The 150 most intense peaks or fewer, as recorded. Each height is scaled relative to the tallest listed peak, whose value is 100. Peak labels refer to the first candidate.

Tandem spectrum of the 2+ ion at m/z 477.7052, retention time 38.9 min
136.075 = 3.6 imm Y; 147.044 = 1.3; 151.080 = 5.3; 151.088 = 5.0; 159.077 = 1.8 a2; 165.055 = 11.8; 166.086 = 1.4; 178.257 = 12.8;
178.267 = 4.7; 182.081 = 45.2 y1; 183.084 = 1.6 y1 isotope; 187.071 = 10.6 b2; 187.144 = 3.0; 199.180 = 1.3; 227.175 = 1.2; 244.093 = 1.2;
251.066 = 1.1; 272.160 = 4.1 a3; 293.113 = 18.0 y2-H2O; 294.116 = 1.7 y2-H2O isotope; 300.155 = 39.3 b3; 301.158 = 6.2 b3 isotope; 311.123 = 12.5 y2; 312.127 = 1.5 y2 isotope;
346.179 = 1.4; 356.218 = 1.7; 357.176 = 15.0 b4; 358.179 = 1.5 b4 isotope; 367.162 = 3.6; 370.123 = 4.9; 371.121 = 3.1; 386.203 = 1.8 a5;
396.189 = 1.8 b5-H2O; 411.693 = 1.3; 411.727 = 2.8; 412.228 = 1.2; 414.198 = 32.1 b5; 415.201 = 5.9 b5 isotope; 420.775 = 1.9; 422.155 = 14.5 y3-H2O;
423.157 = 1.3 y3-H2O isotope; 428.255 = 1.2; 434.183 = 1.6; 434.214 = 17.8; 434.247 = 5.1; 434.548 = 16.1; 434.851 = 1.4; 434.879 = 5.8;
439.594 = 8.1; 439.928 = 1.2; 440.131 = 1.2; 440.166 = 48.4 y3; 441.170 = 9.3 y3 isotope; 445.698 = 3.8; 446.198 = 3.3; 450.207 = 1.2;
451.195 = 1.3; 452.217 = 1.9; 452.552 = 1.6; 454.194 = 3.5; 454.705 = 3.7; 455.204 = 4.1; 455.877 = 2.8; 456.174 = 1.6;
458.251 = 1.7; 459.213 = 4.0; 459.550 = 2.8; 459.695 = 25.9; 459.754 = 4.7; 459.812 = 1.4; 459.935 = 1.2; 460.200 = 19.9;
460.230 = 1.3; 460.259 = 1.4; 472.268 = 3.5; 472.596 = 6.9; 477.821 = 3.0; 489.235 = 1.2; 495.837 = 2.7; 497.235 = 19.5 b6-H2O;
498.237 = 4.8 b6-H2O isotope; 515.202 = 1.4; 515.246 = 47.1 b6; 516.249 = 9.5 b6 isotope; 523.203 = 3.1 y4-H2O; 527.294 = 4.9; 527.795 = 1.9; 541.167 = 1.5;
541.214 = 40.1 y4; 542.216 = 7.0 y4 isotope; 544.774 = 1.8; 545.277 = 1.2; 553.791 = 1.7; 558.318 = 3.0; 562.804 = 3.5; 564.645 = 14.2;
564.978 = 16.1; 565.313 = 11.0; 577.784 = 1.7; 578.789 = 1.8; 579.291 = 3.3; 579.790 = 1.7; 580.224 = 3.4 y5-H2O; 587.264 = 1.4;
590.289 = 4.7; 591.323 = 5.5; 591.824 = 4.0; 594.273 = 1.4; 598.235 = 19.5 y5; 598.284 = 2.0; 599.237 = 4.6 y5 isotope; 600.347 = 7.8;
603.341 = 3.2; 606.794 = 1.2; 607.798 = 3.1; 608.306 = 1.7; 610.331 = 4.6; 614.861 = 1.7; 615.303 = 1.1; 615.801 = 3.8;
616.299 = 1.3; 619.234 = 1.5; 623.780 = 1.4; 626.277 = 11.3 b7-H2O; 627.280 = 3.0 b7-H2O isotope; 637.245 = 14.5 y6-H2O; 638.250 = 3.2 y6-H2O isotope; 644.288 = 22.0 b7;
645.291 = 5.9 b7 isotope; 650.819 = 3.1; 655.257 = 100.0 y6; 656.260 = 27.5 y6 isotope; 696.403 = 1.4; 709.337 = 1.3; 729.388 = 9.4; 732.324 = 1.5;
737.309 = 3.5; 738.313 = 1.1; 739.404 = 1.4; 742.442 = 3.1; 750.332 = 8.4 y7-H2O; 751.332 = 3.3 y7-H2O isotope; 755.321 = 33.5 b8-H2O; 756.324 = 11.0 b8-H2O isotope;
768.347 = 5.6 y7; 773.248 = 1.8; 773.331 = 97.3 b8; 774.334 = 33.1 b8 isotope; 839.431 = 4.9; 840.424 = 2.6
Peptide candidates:
1. GEIGGTEEY | very strong, 99%
Modifications: none; Molecular formula: C40H59N9O18; Calculated monoisotopic mass: 953.3978 Da; Taxon: Homo sapiens; Stretches of unproven order: G1-E2

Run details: The analysed material came from Homo sapiens. Sample details: material: brain tumor tissue; clinical group: medulloblastoma; extract: HLA class I immunoprecipitation (W6/32). Note that the peptides were measured with no protease digestion. Spectra were acquired by CID fragmentation; the instrument was Orbitrap Fusion Lumos.